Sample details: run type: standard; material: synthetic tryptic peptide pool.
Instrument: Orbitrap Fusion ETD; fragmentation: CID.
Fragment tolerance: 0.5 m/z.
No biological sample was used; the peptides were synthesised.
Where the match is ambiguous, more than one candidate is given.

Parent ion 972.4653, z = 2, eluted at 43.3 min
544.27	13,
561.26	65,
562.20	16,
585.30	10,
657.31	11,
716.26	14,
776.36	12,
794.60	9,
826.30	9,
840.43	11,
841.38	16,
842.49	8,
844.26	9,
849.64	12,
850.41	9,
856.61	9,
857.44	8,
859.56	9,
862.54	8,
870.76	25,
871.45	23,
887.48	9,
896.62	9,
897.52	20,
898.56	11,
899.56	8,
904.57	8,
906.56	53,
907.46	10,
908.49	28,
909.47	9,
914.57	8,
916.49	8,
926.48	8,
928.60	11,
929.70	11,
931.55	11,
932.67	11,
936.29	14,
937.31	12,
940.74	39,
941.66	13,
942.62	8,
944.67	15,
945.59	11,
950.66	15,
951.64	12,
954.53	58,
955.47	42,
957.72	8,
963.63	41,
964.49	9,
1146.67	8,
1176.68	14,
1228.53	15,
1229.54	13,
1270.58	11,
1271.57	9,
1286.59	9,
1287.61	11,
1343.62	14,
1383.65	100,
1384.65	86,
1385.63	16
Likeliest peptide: MDIQLDPARDDLPLM(ox)AN 99%
Modified residues: oxidation on M15; Precursor mass error: +1.6 ppm; Bonds covered: 6 of 16; Observed mass: 1942.916 Da; Order taken from the database: M1-D2, I3-L5, P7-D11, P13-A16
Identified fragments: 1383.65 -> b12; 1384.65 -> b12 13C; 561.26 -> y5; 906.56 -> b16++; 963.63 -> precursor-H2O++; 562.20 -> y5 13C; 1228.53 -> y11; 1343.62 -> y12; 716.26 -> b6; 544.27 -> y5-NH3; 1229.54 -> y11 13C; 849.64 -> y15++; 657.31 -> y6-NH3; 1270.58 -> b11; 1271.57 -> b11 13C